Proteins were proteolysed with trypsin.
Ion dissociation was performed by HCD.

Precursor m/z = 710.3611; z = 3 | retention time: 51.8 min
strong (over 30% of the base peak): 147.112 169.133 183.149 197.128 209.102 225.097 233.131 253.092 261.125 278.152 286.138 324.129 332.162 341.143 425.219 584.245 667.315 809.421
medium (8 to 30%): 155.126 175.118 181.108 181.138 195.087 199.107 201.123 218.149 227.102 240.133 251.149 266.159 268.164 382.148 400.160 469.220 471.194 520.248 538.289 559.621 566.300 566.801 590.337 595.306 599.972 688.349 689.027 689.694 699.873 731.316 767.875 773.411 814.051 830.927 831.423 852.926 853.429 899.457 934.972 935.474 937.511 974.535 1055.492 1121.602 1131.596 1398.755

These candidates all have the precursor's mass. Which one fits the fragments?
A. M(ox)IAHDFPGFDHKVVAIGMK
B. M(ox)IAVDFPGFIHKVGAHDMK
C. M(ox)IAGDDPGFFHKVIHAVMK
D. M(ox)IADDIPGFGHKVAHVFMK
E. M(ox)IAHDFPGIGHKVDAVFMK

E

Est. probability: 0.99
Identified fragments: y1 = 147.11, AH-28 internal = 181.11, GH internal = 195.09, b2-64 = 197.13, AH internal = 209.10, HD-28 internal = 225.10, a2 = 233.13, HD internal = 253.09, b2 = 261.13, HK internal = 266.16, b3-64 = 268.16, y2 = 278.15, VDA internal = 286.14, AHD internal = 324.13, b3 = 332.16, HDF internal = 400.16, y3 = 425.22, b4 = 469.22, AHDF internal = 471.19, b5-64 = 520.25, y10^2 = 566.30, y10^2 13C = 566.80, b5 = 584.25, PGIGHK internal = 590.34, y16^3 = 599.97, b6-64 = 667.32, precursor-64^3 = 689.03, y13^2 = 699.87, b6 = 731.32, b14^2 = 767.88, y14^2 = 773.41, y7 = 809.42, y15^2 = 830.93, y15^2 13C = 831.42, b16^2 = 852.93, b16^2 13C = 853.43, y16^2 = 899.46, y17^2 = 934.97, y17^2 13C = 935.47, y8 = 937.51, b10 = 1055.49, y10 = 1131.60, y13 = 1398.76